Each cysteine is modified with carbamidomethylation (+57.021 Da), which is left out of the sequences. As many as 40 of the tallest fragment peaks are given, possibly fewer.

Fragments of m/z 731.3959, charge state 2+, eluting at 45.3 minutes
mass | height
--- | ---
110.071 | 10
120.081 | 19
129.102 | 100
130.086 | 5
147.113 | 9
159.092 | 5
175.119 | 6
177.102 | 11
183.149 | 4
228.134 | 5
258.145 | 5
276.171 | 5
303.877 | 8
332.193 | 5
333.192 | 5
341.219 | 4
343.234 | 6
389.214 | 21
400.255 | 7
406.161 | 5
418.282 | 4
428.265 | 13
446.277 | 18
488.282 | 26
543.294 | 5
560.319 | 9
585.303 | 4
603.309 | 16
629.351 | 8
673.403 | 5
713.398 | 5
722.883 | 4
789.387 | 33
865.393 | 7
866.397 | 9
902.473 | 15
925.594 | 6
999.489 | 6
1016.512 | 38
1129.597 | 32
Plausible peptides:
#1 GFKLNIWDVGGQK (0.99)
Chemical formula: C68H104N18O18
Matched intensity: 86%
Bond coverage: 10 of 12
Protein's organism: Homo sapiens
Measured neutral mass: 1460.777 Da
Stretches of unproven order: G1-F2, G11-Q12
Peak identities: 120.08 (F immonium); 129.10 (y1-H2O); 130.09 (y1-NH3); 147.11 (y1); 159.09 (W immonium); 177.10 (a2); 228.13 (int. LN); 258.15 (y2-NH3); 276.17 (int. FK); 332.19 (y3); 333.19 (b3); 341.22 (int. LNI); 389.21 (y4); 418.28 (a4); 428.27 (b4-H2O); 446.28 (b4); 488.28 (y5); 543.29 (b5-NH3); 560.32 (b5); 585.30 (y6-H2O); 603.31 (y6); 629.35 (y11²⁺); 673.40 (b6); 722.88 (precursor-NH3²⁺); 789.39 (y7); 902.47 (y8); 999.49 (y9-NH3); 1016.51 (y9); 1129.60 (y10)

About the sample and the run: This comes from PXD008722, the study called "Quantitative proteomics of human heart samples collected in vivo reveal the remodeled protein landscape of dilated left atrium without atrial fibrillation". Derived from Homo sapiens. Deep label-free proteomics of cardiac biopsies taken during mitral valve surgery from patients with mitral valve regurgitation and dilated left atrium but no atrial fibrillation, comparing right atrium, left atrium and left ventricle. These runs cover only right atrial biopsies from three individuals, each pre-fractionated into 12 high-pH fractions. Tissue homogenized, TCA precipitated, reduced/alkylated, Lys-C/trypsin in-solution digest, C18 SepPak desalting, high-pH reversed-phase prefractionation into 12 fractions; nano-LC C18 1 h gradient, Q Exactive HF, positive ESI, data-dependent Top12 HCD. Proteolytic enzyme: trypsin. MS2 fragmentation method: HCD.